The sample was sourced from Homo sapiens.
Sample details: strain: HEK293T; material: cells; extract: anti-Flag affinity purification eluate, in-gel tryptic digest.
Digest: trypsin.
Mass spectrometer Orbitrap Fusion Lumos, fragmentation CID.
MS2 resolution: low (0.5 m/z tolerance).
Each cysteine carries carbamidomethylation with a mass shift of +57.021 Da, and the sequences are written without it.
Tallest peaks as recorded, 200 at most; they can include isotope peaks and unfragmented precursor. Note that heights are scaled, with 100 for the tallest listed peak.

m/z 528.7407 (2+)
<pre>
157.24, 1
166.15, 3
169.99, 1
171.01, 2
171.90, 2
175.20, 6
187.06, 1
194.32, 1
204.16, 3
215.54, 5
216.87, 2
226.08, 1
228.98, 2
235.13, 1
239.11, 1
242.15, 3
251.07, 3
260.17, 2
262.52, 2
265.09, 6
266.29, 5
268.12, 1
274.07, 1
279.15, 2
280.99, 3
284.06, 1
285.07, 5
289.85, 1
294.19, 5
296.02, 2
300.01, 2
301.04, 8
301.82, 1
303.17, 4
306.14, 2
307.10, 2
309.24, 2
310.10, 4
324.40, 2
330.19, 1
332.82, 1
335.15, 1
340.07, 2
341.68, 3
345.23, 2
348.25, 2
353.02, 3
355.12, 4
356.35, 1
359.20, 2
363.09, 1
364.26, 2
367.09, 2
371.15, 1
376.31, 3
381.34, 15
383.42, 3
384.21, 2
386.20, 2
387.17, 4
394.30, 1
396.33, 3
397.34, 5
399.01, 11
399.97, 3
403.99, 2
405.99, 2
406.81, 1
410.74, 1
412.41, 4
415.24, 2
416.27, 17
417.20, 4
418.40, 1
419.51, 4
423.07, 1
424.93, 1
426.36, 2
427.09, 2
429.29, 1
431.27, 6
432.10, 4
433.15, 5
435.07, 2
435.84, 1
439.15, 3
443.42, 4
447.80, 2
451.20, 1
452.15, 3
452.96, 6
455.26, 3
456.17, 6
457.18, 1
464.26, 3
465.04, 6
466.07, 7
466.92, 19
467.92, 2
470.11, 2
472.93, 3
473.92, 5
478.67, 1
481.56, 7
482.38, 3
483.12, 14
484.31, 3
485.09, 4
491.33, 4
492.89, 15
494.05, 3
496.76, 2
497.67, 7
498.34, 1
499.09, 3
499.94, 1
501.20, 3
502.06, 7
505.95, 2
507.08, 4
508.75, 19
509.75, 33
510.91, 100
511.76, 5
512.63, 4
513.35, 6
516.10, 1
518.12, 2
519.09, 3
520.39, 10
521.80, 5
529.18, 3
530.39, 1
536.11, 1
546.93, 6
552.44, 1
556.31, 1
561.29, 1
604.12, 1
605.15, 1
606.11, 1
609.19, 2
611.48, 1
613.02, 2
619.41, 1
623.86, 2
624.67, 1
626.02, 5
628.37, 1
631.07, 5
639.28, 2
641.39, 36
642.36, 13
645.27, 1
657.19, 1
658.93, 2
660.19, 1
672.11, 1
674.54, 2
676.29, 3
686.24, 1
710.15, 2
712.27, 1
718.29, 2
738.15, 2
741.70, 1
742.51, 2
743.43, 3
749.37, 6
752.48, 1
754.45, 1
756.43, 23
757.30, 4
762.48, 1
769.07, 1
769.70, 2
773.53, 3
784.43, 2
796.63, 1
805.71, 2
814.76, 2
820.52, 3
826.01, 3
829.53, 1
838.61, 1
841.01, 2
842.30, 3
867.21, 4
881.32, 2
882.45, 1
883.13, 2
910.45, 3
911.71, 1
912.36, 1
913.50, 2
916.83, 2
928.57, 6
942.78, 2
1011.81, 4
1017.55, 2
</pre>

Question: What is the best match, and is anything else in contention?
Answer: NGEDPYPHK - 99%

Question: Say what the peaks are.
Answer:
ion	m/z
y3 +PHK	381.34
y5 +PY	641.39
y6 +D	756.43
b3 +NGE	301.04
b4 +D	416.27
b5 +P	513.35
b6 +Y	676.29
b8 +PH	910.45
b4+i	417.20
y5+i	642.36
y6+i	757.30

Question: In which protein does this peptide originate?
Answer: Lysine--tRNA ligase (KARS1, Q15046), residues 90 to 98.